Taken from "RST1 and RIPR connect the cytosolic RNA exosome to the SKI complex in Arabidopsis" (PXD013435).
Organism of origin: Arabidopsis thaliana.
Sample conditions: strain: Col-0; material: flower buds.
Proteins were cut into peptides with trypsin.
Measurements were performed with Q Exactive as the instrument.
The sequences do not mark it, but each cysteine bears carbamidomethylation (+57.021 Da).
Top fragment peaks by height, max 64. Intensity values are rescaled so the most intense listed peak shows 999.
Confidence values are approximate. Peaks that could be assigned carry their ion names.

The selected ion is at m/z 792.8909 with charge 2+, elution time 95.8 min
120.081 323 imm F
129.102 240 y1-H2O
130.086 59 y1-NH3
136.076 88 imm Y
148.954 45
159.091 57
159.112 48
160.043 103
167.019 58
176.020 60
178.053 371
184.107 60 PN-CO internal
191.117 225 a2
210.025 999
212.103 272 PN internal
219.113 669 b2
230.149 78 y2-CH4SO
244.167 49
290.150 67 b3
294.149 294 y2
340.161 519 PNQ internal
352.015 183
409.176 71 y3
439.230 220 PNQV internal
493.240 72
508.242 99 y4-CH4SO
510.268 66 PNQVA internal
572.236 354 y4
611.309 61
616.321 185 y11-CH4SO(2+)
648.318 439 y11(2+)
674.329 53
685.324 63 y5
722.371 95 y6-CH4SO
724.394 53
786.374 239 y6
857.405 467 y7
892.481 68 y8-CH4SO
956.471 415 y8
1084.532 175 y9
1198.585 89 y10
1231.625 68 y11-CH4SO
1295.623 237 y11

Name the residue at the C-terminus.
That is lysine (K).

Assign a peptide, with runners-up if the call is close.
FAAPNQVATIYDM(+15.99)K (almost certain)

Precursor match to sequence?
m/z calculated: 792.8900. Resulting error: +1.2 ppm.

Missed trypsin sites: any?
Zero.